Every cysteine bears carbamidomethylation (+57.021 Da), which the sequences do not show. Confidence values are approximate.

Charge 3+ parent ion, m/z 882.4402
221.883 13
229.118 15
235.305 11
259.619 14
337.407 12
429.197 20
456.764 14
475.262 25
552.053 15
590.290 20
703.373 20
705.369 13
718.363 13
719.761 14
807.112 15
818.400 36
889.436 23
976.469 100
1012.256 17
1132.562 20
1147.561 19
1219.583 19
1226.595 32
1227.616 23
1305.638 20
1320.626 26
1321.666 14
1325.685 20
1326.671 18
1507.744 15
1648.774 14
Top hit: VAEEIVYGHDLVTSGVSADLDQATR, probability 0.90
Modified residues: none; Elemental formula: C113H181N31O42; Precursor mass error: +0.3 ppm; Backbone bonds with an ion: 11 of 24; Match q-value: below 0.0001; Observed mass: 2644.299 Da; Stretches of unproven order: V1-E4, I5-L11, G15-V16, Q22-R25
Peak identities: 475.262 is y4; 590.290 is y5; 703.373 is y6; 818.400 is y7; 889.436 is y8; 976.469 is y9; 1132.562 is y11; 1219.583 is y12; 1320.626 is y13; 429.197 is b4; 1226.595 is b11; 1325.685 is b12; 229.118 is internal DL

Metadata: The sample comes from Thermochaetoides thermophila. The sample: material: purified mitochondrial complex I. Protease used: trypsin. The peptide ions were fragmented by HCD; the mass spectrometer was Orbitrap Fusion Lumos.